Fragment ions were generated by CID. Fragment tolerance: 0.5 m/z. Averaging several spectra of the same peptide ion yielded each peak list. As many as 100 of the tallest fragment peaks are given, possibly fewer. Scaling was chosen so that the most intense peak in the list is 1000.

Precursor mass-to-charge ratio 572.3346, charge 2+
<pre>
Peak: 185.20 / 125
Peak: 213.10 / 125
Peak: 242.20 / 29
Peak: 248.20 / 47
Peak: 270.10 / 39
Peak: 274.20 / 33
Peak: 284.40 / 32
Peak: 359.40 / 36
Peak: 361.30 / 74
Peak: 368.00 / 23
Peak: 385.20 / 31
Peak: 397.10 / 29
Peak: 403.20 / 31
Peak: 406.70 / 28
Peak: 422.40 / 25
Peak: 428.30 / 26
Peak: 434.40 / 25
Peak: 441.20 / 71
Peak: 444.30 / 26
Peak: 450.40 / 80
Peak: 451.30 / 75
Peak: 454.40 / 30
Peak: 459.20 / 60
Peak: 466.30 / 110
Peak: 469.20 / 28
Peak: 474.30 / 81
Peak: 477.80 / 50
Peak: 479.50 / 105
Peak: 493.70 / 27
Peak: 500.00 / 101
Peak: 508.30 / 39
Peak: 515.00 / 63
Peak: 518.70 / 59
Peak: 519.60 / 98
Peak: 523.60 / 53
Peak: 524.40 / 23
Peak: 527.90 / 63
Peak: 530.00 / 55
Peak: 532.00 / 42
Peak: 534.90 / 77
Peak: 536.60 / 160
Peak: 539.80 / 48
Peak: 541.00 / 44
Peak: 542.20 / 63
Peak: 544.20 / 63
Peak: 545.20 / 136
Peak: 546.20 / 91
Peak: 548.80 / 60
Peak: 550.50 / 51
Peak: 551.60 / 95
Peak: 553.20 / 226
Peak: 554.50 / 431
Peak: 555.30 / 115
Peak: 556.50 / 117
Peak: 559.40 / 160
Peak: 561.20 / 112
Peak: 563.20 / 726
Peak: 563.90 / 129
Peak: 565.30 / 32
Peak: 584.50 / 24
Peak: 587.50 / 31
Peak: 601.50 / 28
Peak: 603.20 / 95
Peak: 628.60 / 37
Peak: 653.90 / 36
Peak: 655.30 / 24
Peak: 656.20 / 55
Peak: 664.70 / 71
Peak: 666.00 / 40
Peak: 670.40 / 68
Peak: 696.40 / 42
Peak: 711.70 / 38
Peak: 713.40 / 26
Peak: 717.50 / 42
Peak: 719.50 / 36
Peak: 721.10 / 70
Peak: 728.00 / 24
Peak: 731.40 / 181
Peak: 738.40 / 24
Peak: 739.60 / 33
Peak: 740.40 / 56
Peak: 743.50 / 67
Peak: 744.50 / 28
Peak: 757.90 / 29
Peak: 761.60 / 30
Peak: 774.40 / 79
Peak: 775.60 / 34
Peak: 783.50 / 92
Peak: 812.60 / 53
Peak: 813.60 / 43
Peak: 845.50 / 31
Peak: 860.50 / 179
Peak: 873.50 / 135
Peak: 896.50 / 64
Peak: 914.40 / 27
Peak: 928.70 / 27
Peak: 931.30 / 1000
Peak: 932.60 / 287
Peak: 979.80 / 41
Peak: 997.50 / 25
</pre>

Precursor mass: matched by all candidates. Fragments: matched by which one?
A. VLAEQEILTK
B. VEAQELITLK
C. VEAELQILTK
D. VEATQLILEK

A - VLAEQEILTK. Matches (b and y ions) = 15 for A, 8 for B, 9 for C and 3 for D.

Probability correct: 0.99
Marked peaks:
mz,ion
185.20,a2
213.10,b2
248.20,y2
361.30,y3
385.20,a4
466.30,y8^2
474.30,y4
563.20,parent-H2O^2
603.20,y5
670.40,b6
713.40,y6-H2O
731.40,y6
783.50,b7
860.50,y7
896.50,b8
931.30,y8
997.50,b9